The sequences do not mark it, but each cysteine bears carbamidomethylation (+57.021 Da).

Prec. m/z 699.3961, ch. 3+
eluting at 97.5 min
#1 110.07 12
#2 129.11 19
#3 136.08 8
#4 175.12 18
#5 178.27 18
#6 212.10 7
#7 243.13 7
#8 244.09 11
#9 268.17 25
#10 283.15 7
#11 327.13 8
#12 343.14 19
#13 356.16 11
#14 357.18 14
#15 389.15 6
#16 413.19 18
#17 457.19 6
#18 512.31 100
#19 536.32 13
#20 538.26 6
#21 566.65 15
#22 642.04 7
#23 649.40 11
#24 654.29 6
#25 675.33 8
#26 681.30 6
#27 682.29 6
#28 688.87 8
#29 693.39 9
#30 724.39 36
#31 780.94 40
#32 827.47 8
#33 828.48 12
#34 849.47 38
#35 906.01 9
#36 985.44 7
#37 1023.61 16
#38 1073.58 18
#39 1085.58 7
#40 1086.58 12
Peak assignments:
m/z 175.12: y(1) +R
m/z 1023.61: y(9)
m/z 512.31: y(9) 2+
m/z 688.87: y(12) 2+ +THD
m/z 724.39: y(13) 2+ +A
m/z 780.94: y(14) 2+ +L
m/z 849.47: y(15) 2+ +H
m/z 906.01: y(16) 2+ +L
m/z 642.04: y(17) 3+ +L
m/z 536.32: b(5)
m/z 649.40: b(6) +L
m/z 1073.58: b(10)
m/z 268.17: b(3)-H2O
m/z 693.39: p-H2O 3+
m/z 212.10: int(PN)
m/z 110.07: immonium H
Top hit: ATLLHLATHDPLTGLPNRR - fairly confident
Theoretical neutral mass: 2095.1651 Da
Mass error: +0.7 ppm
Share of listed intensity explained: 60%
Bonds covered: 8 of 18
From protein: Sensory box/GGDEF family protein (RHE_CH02645, Q2K6X0)
Protein positions: 114-132
Taxon: Rhizobium etli
Observed mass: 2095.166 Da
Order not shown by the fragments: A1-T2, T8-D10, P11-R18

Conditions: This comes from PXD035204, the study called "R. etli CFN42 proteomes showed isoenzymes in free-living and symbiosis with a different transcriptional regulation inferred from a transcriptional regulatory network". Species sampled: Rhizobium etli CFN 42. Sample conditions: strain: CFN42; material: bacteroids from root nodules; setting: symbiosis with Phaseolus vulgaris; time: 18 days post-inoculation. Digestion: trypsin. Spectra from LTQ, fragmentation method HCD.